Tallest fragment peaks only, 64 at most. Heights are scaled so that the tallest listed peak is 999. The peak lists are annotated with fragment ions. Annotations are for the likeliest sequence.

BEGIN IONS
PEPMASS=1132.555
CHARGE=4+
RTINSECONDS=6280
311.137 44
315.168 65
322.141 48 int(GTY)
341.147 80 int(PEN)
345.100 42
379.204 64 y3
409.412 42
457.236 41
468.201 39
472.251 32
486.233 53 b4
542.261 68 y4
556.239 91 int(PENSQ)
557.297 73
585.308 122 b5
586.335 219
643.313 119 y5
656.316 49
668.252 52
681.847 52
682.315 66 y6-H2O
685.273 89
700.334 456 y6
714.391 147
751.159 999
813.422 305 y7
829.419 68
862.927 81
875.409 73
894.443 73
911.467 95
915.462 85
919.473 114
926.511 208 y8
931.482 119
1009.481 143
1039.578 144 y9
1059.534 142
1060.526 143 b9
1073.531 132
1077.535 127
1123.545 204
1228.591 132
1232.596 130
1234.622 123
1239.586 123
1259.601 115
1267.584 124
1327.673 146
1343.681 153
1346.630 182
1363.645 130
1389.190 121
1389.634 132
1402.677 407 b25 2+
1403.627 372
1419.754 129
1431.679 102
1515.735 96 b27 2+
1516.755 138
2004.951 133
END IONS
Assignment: LWDAVKAFEDLETDDFTTATGHINLPENSQELLLGTYMTK, strong
Modifications: none; Formula: C202H308N48O68S; Matched intensity: 29%; Cleavages seen: 12 of 39; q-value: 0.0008; Taxon: Mus musculus

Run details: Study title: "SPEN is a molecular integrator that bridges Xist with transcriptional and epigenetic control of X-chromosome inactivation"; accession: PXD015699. The sample material stems from Mus musculus. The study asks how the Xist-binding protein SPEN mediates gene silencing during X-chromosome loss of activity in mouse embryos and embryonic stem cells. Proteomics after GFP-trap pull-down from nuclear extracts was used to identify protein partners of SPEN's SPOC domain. The sample: material: nuclear extract; extract: GFP-trap immunoprecipitate. enzyme=trypsin. MS instrument: Q Exactive HF-X | fragmentation: HCD.